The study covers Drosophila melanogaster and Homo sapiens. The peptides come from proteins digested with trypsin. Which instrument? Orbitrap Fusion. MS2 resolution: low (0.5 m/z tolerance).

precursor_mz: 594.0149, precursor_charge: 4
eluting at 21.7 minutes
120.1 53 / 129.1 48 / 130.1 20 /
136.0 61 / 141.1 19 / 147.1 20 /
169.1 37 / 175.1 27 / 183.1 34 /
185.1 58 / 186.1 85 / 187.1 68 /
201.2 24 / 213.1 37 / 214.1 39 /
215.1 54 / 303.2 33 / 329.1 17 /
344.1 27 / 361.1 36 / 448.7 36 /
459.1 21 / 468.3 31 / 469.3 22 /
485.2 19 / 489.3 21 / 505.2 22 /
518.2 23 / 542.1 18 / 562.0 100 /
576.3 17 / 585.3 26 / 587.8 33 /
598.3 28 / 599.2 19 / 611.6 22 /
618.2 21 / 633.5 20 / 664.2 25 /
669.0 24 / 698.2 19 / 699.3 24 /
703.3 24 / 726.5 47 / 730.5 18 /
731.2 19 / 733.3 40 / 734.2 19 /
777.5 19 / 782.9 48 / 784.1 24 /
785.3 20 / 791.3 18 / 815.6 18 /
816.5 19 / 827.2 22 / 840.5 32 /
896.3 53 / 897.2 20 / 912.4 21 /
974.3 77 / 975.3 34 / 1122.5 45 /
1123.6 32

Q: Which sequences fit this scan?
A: DPYDKDDEEADAIYDSIDKR (secure)

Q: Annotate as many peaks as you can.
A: {"136.0": "imm Y", "185.1": "a2", "896.3": "y7", "733.3": "y6", "213.1": "b2", "448.7": "y7++", "303.2": "y2", "598.3": "y10++", "175.1": "y1", "505.2": "y8++", "618.2": "y5", "897.2": "y7 iso1", "698.2": "y12++"}

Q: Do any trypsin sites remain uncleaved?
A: Cleavage was missed after K5 and K19, for a total of 2.